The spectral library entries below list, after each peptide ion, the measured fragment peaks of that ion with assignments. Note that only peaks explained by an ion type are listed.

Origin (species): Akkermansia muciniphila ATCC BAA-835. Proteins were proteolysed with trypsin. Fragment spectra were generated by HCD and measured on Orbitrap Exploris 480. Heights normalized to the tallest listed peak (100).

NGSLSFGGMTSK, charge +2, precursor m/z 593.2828
[120.081,5] (imm(F))
[129.102,22] (y1-H2O)
[144.077,11] (a2)
[147.113,7] (y1)
[155.045,4] (b2-NH3)
[172.072,34] (b2)
[231.109,4] (a3)
[234.145,11] (y2)
[241.093,46] (b3-H2O)
[259.104,23] (b3)
[335.193,18] (y3)
[354.176,10] (b4-H2O)
[442.193,4] (b5-NH3)
[466.232,5] (y4)
[498.746,6] (y10-H2O++)
[523.255,11] (y5)
[562.266,4] (y6-H2O)
[580.276,48] (y6)
[584.276,3] (p-H2O++)
[709.334,4] (y7-H2O)
[727.344,51] (y7)
[796.365,7] (y8-H2O)
[814.377,100] (y8)
[909.452,4] (y9-H2O)
[927.462,41] (y9)
[1014.493,17] (y10)
[1071.512,8] (y11)
Reliability: firm

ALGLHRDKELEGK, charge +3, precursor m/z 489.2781
[110.071,7] (imm(H))
[129.102,31] (y1-H2O)
[130.086,14] (y1-NH3)
[147.113,48] (y1)
[157.133,46] (a2)
[185.129,11] (b2)
[204.135,14] (y2)
[427.905,9] (y11+++)
[446.257,8] (y4)
[465.597,13] (y12+++)
[556.301,15] (y9++)
[575.303,5] (y5)
[632.350,17] (y11-H2O++)
[641.350,100] (y11++)
[697.895,15] (y12++)
Reliability: firm

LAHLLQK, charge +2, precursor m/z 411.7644
[101.071,4] (imm(Q))
[101.107,6] (imm(K))
[110.071,39] (imm(H))
[129.102,100] (y1-H2O)
[130.086,11] (y1-NH3)
[147.113,17] (y1)
[157.134,12] (a2)
[258.146,5] (y2-NH3)
[319.703,39] (y5++)
[322.187,20] (b3)
[355.220,16] (y6++)
[364.237,4] (internal-HLL)
[388.256,10] (y3)
[435.271,14] (b4)
[501.343,15] (y4)
[548.358,9] (b5)
[638.397,15] (y5)
[709.429,14] (y6)
Reliability: firm